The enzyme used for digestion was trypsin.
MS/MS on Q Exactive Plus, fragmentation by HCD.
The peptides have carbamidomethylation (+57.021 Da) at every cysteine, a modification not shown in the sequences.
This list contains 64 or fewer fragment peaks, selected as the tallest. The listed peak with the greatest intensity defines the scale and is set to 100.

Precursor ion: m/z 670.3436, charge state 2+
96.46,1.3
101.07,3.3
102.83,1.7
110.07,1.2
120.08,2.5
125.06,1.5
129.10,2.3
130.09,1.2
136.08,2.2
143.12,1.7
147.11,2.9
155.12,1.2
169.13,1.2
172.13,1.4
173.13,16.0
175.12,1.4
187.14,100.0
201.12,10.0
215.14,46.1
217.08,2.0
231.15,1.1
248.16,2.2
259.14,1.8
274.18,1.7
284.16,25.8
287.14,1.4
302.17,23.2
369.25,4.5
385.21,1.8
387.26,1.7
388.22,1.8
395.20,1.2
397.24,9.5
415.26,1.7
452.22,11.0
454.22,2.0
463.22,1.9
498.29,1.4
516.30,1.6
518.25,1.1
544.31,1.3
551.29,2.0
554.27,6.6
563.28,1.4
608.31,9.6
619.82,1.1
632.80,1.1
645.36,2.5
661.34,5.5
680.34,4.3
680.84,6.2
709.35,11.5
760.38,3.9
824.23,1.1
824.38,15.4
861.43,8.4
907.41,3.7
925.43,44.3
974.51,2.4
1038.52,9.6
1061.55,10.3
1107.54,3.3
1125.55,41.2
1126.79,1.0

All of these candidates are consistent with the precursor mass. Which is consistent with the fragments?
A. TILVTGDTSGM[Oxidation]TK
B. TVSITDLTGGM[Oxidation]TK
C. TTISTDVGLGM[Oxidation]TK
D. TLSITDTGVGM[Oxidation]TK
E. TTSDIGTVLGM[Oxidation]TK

D (TLSITDTGVGM[Oxidation]TK). Matched b and y ions: 8 for A, 6 for B, 5 for C, 18 for D and 6 for E.

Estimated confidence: 0.99
Peak assignments: 129.10 y1-H2O; 130.09 y1-NH3; 147.11 y1; 173.13 LS-CO internal; 187.14 a2; 201.12 LS internal; 215.14 b2; 217.08 TD internal; 248.16 y2; 274.18 a3; 284.16 b3-H2O; 302.17 b3; 387.26 a4; 388.22 y4-CH4SO; 395.20 y3; 397.24 b4-H2O; 415.26 b4; 452.22 y4; 454.22 y9-H2O++; 463.22 y9++; 498.29 b5-H2O; 516.30 b5; 544.31 y6-CH4SO; 551.29 y5; 554.27 y11-H2O++; 563.28 y11++; 608.31 y6; 619.82 y12++; 645.36 y7-CH4SO; 661.34 precursor-H2O++; 709.35 y7; 760.38 y8-CH4SO; 824.38 y8; 861.43 y9-CH4SO; 925.43 y9; 974.51 y10-CH4SO; 1038.52 y10; 1061.55 y11-CH4SO; 1107.54 y11-H2O; 1125.55 y11